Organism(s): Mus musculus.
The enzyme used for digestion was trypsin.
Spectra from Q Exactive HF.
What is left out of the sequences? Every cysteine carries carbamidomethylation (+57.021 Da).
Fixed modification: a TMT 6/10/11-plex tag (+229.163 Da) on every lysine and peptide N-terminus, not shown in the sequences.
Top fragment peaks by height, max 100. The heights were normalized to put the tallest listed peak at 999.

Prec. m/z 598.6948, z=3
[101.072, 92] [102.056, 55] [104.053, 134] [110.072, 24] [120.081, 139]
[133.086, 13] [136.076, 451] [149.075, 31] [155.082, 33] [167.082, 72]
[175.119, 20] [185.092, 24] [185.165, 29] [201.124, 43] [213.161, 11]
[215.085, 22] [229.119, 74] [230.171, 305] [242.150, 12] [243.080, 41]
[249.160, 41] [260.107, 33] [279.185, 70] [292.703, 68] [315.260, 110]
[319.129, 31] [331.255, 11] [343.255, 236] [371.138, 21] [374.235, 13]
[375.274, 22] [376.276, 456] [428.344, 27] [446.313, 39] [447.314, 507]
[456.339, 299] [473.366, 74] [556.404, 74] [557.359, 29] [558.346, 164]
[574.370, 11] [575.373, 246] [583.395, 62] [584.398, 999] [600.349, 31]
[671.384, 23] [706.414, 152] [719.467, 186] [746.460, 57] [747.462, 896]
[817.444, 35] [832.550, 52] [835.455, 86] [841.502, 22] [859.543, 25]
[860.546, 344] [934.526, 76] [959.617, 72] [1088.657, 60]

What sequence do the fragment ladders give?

Precursor m/z 598.6948 at 3+ works out to 1793.063 Da neutral mass.

y ions, from the C-terminus, starting at water plus a proton (19.018):
y1 376.276: +357.258 = K(+229.16)
y2 447.314: +71.038 = A
y3 575.373: +128.059 = Q
y4 706.414: +131.041 = M
y5 835.455: +129.041 = E
y6 934.526: +99.071 = V
Step from the final y ion to the whole peptide (MH+): 859.54 = an unassigned stretch

b series read N-terminus first; origin at a proton (1.007):
b1 343.255: +342.248 = L/I with the terminal +229.16
b2 456.339: +113.084 = L/I
b3 584.398: +128.059 = Q
b4 747.462: +163.064 = Y
b5 860.546: +113.084 = L/I
b6 959.617: +99.071 = V
b7 1088.657: +129.040 = E

Match: IIQYIVEMQAK, calculated mass 1793.053 Da. Caveat: nothing in these steps tells L from I.

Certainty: 0.99
Explained peaks: Imm-Q at 101.07; Imm-E at 102.06; Imm-M at 104.05; Imm-Y at 136.08; internal-IV-CO at 185.17; internal-VE-CO at 201.12; internal-IV at 213.16; internal-VE at 229.12; whole tag at 230.17; internal-IQ at 242.15; internal-MQ at 260.11; a1 at 315.26; b1 at 343.26; y1 at 376.28; a2 at 428.34; y2 at 447.31; b2 at 456.34; a3 at 556.40; y3-H2O at 557.36; y3-NH3 at 558.35; y3 at 575.37; b3 at 584.40; y4 at 706.41; a4 at 719.47; b4 at 747.46; y5-H2O at 817.44; a5 at 832.55; y5 at 835.46; b5 at 860.55; y6 at 934.53; b6 at 959.62; b7 at 1088.66